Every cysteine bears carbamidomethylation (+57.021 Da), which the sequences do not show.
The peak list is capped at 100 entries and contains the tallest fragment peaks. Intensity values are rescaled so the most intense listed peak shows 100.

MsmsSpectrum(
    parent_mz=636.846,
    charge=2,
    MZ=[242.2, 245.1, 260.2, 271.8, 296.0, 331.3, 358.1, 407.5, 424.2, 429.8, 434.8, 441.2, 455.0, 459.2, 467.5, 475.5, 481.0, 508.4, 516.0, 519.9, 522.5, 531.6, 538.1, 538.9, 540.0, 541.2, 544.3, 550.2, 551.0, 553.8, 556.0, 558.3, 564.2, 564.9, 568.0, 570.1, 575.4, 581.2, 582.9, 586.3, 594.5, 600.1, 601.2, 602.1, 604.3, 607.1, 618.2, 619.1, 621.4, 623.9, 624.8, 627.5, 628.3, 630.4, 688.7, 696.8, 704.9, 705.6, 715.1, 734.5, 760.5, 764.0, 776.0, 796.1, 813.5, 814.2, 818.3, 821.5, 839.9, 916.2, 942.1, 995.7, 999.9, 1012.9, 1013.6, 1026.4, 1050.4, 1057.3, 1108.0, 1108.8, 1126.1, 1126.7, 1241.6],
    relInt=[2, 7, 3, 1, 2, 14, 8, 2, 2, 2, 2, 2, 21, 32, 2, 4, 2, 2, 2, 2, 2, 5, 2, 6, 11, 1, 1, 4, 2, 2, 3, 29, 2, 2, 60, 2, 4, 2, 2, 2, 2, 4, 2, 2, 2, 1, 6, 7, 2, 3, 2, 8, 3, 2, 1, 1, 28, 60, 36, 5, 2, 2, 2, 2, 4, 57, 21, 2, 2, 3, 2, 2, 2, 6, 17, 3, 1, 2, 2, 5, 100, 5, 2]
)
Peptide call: (-17.03)-QVDEIFVQAIK
How sure: very strong
Could also be: nothing close
Mods: cyclisation to pyroglutamate on the N-terminus | Chemical formula: C59H93N13O18 | Intensity explained: 53%
Ion assignments: 705.6 = y6; 568.0 = b5; 814.2 = b7; 715.1 = b6; 459.2 = y4; 558.3 = y5; 455.0 = b4; 818.3 = y7; 1013.6 = b9; 331.3 = y3; 550.2 = b5-H2O; 260.2 = y2; 796.1 = b7-H2O; 581.2 = y10++; 441.2 = y4-H2O; 551.0 = b5-H2O M+1

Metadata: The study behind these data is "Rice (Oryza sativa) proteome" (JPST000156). This sample is of Oryza sativa origin. Recorded for this sample: material: undifferentiated cultured cells; extract: tryptic digest; fraction: SCX fraction 2. The proteins underwent trypsin digestion. The instrument was LTQ Orbitrap. Low-resolution MS/MS; allow 0.5 m/z on fragment masses.